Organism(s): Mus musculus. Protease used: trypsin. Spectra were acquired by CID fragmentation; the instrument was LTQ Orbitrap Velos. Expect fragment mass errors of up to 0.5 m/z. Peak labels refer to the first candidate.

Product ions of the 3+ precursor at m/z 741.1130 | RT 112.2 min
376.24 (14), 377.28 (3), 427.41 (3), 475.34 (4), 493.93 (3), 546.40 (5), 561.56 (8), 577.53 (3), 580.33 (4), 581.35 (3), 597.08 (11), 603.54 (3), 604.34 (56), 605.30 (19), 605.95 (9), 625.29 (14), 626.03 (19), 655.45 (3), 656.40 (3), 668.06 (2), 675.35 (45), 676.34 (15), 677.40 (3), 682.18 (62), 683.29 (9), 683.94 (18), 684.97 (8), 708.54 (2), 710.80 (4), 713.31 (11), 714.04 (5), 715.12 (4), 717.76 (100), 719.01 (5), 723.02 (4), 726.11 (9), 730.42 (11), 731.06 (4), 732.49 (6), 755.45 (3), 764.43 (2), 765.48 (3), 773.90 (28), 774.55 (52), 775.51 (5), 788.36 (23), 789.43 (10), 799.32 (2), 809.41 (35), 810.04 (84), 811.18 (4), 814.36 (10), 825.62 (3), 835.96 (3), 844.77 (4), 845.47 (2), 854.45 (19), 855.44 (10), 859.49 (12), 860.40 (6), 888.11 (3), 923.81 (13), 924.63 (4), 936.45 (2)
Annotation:
* 376.24 = y1 +K[TMT6plex]
* 604.34 = y2 +C[Nethylmaleimide]
* 675.35 = y3 +A
* 788.36 = y4 +L
* 859.49 = y5 +A
* 755.45 = b6
* 854.45 = b7 +V
* 561.56 = b10^2+ +PLG
* 597.08 = b11^2+ +A
* 625.29 = b12^2+ +G
* 682.18 = b13^2+ +I
* 717.76 = b14^2+ +A
* 773.90 = b15^2+ +L
* 809.41 = b16^2+ +A
* 923.81 = b17^2+ +C[Nethylmaleimide]
* 377.28 = y1 M+1
* 605.30 = y2 M+1
* 676.34 = y3 M+1
* 789.43 = y4 M+1
* 855.44 = b7 M+1
* 860.40 = y5 M+1
Proposed peptide: [TMT6plex]-GIVGAQVPLGAGIALAC[Nethylmaleimide]K[TMT6plex] (confidence 90%)
Mods: a TMT 6/10/11-plex tag on the N-terminus, N-ethylmaleimide on C17 and a TMT 6/10/11-plex tag on K18
Formula: C95[13C]8H175N23[15N]2O26S
Theoretical neutral mass: 2220.3070 Da
Precursor error: +4.6 ppm
Share of listed intensity explained: 59%
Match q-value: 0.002
From protein: Pyruvate dehydrogenase E1 component subunit alpha, somatic form, mitochondrial (Pdha1, P35486)
Taxon: Mus musculus
Neutral mass: 2220.317 Da
Specificity: one end was not made by the enzyme
Residues whose order the peaks leave open: G1-Q6, P8-G10